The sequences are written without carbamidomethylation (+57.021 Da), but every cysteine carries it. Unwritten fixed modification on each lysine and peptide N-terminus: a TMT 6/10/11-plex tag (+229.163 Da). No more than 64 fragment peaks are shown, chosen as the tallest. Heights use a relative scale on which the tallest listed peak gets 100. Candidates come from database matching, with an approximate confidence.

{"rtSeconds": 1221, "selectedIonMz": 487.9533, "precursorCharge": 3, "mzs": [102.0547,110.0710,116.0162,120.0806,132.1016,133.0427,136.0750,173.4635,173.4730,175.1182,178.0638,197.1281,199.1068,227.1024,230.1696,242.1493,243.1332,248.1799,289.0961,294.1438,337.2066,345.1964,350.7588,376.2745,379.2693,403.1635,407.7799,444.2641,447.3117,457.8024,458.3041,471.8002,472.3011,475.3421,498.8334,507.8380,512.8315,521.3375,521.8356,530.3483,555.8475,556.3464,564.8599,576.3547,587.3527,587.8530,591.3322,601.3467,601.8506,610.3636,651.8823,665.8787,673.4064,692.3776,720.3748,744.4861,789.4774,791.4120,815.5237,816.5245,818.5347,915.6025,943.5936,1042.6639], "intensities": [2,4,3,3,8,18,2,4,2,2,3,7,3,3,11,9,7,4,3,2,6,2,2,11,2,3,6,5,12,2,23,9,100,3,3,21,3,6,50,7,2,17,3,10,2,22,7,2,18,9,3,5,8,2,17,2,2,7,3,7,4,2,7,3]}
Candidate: KLGGEVCQL
Certainty: 99%
Other contenders: none
Mods: only the fixed ones; Formula: C58[13C]8H114N14[15N]2O18S; Mass error: -3.1 ppm; Explained intensity: 48%; Bonds covered: 7 of 8; Protein: Phenol 2-monooxygenase-like protein (CTHT_0016100, G0S261); Location: 643-651; Taxon: Chaetomium thermophilum; Order not fixed by the main ion series: K1-L2
Marked peaks:
- y1, 132.10
- b2++, 350.76
- b3++, 379.27
- b4++, 407.78
- b5, 943.59
- b5++, 472.30
- b6, 1042.66
- b6++, 521.84
- b7++, 601.85
- b8++, 665.88
- y2-H2O, 242.15
- y2-NH3, 243.13
- y3-NH3, 403.16
- b6-H2O++, 512.83
- a5, 915.60
- internal CQ, 289.10
- immonium E, 102.05
- immonium C(cam), 133.04
- cleaved tag, 230.17

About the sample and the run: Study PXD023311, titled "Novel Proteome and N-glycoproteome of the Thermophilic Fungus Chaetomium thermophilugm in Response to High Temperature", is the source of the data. The sample originates from Thermochaetoides thermophila. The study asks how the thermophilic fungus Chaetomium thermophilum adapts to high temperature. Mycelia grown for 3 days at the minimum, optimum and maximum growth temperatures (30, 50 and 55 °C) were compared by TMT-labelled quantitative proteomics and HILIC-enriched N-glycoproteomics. Sample conditions: strain: CGMCC 3.17990; material: mycelium; medium: CCM medium; time: 3 days growth; temperature: 30, 50 and 55 °C mixed in one TMT set; fraction: 6. Proteins were proteolysed with trypsin. Mass spectrometer Q Exactive Plus, fragmentation HCD.